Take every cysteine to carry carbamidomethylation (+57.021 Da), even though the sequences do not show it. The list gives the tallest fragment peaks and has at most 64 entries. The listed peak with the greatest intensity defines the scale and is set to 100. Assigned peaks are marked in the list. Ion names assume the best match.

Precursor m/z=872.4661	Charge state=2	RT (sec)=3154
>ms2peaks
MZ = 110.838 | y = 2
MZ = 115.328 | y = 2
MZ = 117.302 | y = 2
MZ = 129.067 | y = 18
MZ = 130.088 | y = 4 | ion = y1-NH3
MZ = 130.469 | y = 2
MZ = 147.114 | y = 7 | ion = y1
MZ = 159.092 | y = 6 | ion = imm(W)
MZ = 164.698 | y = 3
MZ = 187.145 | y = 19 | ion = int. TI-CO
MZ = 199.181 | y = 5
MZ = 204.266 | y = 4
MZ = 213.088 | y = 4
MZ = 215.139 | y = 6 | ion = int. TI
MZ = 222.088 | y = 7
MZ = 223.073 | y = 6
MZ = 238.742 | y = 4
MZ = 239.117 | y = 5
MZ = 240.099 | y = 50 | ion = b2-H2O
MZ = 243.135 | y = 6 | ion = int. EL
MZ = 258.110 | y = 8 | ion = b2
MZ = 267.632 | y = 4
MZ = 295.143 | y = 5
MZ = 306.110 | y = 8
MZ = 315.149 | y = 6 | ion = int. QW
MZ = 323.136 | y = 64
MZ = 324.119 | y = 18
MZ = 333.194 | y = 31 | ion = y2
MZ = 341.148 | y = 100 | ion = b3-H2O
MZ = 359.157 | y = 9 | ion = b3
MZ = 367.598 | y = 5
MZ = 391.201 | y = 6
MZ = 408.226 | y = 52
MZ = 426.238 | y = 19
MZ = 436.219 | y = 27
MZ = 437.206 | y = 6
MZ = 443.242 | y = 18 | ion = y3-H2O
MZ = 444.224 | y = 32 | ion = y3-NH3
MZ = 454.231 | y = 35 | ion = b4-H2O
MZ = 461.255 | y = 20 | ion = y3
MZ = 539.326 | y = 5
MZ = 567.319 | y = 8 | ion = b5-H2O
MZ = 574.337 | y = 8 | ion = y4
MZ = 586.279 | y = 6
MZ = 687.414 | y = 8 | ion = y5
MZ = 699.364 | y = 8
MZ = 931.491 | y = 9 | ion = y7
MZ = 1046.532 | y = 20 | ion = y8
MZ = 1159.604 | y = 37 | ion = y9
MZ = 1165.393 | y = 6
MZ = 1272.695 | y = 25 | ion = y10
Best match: Q[Deamidated]QTIILDDELIQWK
Est. probability: 95%
Alternative assignments: QQ[Deamidated]TIILDDELIQWK, probability 5%
PTMs: deamidation on Q1
Chemical formula: C79H126N18O26
Precursor error: +4.9 ppm
Share of listed intensity explained: 61%
Bond coverage: 11 of 13
Order taken from the database: Q1-Q2, D8-E9

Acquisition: The sample was prepared from Homo sapiens. The protease used was trypsin. Dissociation method: HCD.